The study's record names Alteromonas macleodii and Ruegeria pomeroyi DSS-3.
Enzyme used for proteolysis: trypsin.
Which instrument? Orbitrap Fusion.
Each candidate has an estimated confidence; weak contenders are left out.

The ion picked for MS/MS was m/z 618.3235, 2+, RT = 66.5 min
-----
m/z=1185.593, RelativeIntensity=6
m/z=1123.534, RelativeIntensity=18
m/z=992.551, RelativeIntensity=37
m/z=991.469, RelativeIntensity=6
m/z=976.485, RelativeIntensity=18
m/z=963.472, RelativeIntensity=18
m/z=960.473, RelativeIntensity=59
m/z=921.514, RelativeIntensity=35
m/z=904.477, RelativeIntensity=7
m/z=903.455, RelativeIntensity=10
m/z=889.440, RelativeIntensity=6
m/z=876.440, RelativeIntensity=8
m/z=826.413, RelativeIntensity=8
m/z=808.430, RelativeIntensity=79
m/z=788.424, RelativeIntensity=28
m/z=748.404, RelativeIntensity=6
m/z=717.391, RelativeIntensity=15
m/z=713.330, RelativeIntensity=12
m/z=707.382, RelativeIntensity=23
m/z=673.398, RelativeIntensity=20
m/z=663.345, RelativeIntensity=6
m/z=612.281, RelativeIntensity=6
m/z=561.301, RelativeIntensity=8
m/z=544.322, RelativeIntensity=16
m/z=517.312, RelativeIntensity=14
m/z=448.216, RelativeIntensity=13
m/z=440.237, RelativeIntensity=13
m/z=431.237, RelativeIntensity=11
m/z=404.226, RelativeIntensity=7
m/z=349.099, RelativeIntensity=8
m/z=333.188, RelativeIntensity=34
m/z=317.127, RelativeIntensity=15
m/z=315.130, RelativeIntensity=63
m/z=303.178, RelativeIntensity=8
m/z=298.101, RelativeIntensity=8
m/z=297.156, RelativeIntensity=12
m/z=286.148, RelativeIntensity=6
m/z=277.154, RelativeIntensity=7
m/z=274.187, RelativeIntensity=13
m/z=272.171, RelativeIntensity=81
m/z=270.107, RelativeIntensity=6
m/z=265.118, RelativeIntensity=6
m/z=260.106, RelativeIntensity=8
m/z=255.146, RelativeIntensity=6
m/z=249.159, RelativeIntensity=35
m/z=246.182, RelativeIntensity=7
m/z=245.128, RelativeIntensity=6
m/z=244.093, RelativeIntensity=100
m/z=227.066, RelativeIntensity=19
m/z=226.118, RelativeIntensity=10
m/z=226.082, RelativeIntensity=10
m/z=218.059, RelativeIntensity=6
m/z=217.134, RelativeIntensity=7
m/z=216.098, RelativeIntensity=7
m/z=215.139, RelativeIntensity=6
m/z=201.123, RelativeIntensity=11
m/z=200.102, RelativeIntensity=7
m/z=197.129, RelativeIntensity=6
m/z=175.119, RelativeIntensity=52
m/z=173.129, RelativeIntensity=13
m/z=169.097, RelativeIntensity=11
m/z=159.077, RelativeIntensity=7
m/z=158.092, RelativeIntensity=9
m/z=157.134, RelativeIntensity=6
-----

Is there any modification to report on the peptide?
Modifications to report: none.

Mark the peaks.
175.119 is y1; 303.178 is y2; 431.237 is y3; 544.322 is y4; 707.382 is y5; 808.430 is y6; 921.514 is y7; 992.551 is y8; 244.093 is b2; 315.130 is b3; 158.092 is y1-NH3; 286.148 is y2-NH3; 226.082 is b2-H2O; 227.066 is b2-NH3; 298.101 is b3-NH3; 216.098 is a2; 197.129 is internal IT-H2O; 200.102 is internal QA; 215.139 is internal IT; 265.118 is internal TY

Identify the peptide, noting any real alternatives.
DQAITYLQQR
Reliability: 0.99
Probable co-eluting peptide: IYGDDGVLAGTR, charge 2, m/z 618.82; its peaks: 277.154 is b2; 333.188 is y3; 404.226 is y4; 517.312 is y5; 673.398 is y7; 788.424 is y8; 903.455 is y9; 960.473 is y10; 1123.534 is y11